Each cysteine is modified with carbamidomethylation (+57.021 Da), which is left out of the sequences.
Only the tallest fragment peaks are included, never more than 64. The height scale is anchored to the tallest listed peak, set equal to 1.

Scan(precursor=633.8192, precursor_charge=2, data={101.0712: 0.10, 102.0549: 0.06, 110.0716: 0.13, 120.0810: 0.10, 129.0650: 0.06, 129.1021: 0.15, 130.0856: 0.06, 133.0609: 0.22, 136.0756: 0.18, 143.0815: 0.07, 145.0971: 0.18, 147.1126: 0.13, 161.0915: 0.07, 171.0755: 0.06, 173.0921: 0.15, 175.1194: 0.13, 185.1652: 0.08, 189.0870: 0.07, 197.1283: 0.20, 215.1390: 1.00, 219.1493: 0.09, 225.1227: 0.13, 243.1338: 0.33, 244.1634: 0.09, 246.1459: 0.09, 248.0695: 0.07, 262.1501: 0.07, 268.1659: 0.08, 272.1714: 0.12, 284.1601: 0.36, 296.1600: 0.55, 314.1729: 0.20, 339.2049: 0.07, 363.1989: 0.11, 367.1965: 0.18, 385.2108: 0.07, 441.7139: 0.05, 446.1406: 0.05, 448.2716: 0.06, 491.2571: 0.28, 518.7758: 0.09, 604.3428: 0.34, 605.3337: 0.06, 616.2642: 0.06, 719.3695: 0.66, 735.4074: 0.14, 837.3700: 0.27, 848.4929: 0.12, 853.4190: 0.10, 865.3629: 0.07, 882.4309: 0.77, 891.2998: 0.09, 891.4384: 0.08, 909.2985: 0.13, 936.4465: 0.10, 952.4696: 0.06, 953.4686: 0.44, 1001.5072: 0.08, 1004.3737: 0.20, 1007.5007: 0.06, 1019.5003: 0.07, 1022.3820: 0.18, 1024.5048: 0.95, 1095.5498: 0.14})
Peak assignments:
175.1194,y1 +R
262.1501,y2 +S
363.1989,y3 +T
491.2571,y4 +Q
604.3428,y5 +I
719.3695,y6 +D
882.4309,y7 +Y
441.7139,y7(2+)
953.4686,y8 +A
1024.5048,y9 +A
243.1338,b2 +EI
314.1729,b3 +A
385.2108,b4 +A
936.4465,y8-NH3
225.1227,b2-H2O
296.1600,b3-H2O
367.1965,b4-H2O
102.0549,a1
215.1390,a2
143.0815,internal-AA
161.0915,internal-TS-CO
171.0755,internal-TS-H2O
189.0870,internal-TS
101.0712,imm Q
136.0756,imm Y
Top hit: EIAAYDIQTSR [very high]
Formula: C54H87N15O20 | Calculated mass: 1265.6252 Da | Precursor mass error: -1.1 ppm | Bonds covered: 9 of 10 | Protein match: OVARIAN TUMOR DOMAIN-containing deubiquitinating enzyme 2 (OTU2, Q9LPT6) | Residues: 88-98 | Organism: Arabidopsis thaliana

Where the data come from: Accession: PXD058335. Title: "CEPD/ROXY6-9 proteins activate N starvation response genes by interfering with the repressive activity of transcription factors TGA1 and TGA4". Biological source: Arabidopsis thaliana. Experimental condition: strain: Col-0; material: root; treatment: biotin 150 µM, 1 h; extract: streptavidin pull-down of biotinylated proteins. Peptides were generated by digestion with trypsin. MS instrument: Q Exactive HF. Multiply charged fragments may be listed at their singly charged m/z, since the data were charge-deconvoluted.